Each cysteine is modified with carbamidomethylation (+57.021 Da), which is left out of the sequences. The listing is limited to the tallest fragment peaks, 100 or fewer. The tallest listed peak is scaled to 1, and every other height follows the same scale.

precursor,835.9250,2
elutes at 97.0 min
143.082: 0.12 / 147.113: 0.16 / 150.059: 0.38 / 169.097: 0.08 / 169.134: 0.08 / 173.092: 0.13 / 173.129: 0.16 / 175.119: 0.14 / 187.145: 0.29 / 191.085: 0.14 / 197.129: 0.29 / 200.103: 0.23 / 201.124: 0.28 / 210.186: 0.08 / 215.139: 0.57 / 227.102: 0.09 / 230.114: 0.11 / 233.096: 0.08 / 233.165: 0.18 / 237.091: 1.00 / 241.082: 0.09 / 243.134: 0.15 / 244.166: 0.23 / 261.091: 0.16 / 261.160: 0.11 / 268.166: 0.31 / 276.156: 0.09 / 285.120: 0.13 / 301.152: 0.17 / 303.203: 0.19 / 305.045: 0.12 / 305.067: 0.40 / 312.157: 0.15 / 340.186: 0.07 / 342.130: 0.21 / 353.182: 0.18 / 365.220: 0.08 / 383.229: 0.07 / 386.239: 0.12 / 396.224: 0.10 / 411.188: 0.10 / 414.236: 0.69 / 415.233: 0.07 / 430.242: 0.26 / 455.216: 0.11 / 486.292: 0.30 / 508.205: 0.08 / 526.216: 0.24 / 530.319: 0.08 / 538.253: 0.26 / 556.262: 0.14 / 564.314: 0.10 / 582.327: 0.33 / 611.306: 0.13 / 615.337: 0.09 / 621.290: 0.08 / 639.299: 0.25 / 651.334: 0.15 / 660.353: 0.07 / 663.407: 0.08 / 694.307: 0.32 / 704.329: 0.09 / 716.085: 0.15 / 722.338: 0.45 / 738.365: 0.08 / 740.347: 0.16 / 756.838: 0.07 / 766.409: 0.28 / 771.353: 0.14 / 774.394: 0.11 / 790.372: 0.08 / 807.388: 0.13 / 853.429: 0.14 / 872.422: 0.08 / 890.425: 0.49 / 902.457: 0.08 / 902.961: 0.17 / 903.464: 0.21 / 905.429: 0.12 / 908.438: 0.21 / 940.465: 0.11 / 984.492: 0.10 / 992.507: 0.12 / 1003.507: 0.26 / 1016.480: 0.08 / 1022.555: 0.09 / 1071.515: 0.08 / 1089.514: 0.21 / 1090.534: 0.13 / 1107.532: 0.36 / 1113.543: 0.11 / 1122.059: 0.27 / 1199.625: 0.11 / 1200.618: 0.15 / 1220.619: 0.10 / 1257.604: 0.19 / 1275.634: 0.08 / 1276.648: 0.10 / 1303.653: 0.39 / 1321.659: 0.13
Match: LTAQPAPSPEDLTLSM 0.99
Mods: none
Formula: C72H119N17O26S
Error: +7.3 ppm
Cleavages seen: 10 of 15
Annotated peaks: y1 (150.06) | a2 (187.15) | b2-H2O (197.13) | b2 (215.14) | y2 (237.09) | b3-H2O (268.17) | int. TAQ (301.15) | int. PED (342.13) | int. PAPS (353.18) | a4 (386.24) | b4-H2O (396.22) | int. PSPE (411.19) | b4 (414.24) | int. PEDL (455.22) | int. PSPED (526.22) | int. PEDLT (556.26) | b6 (582.33) | int. PSPEDL (639.30) | b8 (766.41) | y7-H2O (790.37) | y8 (905.43) | b10 (992.51) | y10 (1089.51) | b11 (1107.53) | b12 (1220.62) | y12 (1257.60) | b13-H2O (1303.65) | b13 (1321.66)

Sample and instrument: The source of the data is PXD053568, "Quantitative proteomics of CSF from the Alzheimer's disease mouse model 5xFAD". organism=Mus musculus. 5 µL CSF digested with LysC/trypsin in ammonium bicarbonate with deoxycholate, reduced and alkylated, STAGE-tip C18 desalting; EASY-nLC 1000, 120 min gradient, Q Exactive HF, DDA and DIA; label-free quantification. Experimental condition: material: cerebrospinal fluid. Proteins were cut into peptides with trypsin. MS instrument: Q Exactive HF | fragmentation: HCD.